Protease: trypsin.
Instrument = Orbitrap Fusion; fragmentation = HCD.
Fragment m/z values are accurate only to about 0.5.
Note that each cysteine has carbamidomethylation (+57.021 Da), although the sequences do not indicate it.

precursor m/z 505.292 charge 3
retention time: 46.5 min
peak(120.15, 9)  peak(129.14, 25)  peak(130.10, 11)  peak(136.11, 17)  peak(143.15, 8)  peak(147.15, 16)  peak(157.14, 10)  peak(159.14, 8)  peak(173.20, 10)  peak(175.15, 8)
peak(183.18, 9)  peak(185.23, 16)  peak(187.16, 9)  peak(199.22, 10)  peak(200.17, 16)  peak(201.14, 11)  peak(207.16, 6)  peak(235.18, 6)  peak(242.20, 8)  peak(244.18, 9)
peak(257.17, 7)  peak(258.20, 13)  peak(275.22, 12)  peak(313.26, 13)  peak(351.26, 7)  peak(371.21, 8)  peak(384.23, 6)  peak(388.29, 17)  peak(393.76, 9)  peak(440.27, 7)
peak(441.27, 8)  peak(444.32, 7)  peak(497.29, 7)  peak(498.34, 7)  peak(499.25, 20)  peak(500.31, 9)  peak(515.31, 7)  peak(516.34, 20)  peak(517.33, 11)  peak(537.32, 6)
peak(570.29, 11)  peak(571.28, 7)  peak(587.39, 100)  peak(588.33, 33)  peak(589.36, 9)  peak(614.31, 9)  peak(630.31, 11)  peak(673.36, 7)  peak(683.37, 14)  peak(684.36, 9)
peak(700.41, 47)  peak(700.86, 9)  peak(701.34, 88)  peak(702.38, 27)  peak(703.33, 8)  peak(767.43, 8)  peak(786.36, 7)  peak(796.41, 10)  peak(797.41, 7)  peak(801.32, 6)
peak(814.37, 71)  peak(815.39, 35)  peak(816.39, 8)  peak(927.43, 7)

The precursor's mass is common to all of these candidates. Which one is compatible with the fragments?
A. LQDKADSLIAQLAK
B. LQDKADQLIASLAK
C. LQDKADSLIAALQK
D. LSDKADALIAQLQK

LSDKADALIAQLQK, candidate D. Count the b and y ions that match: 5 for A, 5 for B, 7 for C and 18 for D.

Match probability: 99%
Fragment assignments: 129.14 [y1-H2O], 147.15 [y1], 173.20 [a2], 183.18 [b2-H2O], 257.17 [y2-H2O], 258.20 [y2-NH3 or b5^2], 275.22 [y2], 371.21 [y3-NH3], 388.29 [y3], 444.32 [b4], 497.29 [b5-H2O], 515.31 [b5], 516.34 [y4], 587.39 [y5], 588.33 [y5+i], 630.31 [b6], 683.37 [b7-H2O or y6-NH3], 700.41 [y6], 700.86 [y13^2], 701.34 [b7], 702.38 [b7+i], 796.41 [b8-H2O], 814.37 [b8], 815.39 [b8+i], 927.43 [b9]